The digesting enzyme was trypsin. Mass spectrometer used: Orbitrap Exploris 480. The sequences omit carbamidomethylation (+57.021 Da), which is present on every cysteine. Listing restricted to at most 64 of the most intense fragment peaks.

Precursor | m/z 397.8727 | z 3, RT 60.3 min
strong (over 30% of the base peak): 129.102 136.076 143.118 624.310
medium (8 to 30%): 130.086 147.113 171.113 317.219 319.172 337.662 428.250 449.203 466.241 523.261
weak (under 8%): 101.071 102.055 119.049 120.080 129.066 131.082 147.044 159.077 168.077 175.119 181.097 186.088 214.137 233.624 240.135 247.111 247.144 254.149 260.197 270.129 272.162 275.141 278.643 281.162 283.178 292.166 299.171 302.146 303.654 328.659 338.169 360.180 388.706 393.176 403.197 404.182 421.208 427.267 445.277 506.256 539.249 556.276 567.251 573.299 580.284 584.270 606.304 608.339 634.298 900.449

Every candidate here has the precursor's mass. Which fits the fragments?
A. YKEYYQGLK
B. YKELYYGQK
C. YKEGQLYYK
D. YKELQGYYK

A, i.e. YKEYYQGLK.

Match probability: 0.99
Fragment assignments: y1 (147.113), y2 (260.197), y3 (317.219), y4 (445.277), y5 (608.339), y7 (900.449), b2 (292.166), b3 (421.208), b4 (584.270), y1-18 (129.102), y1-17 (130.086), y4-18 (427.267), y4-17 (428.250), y8-17(2+) (506.256), b2-17 (275.141), b3-18 (403.197), b3-17 (404.182), b4-17 (567.251), a4 (556.276), int(GL-28) (143.118), int(GL) (171.113), int(QG) (186.088), int(QGL) (299.171), imm. Q (101.071), imm. E (102.055), imm. Y (136.076)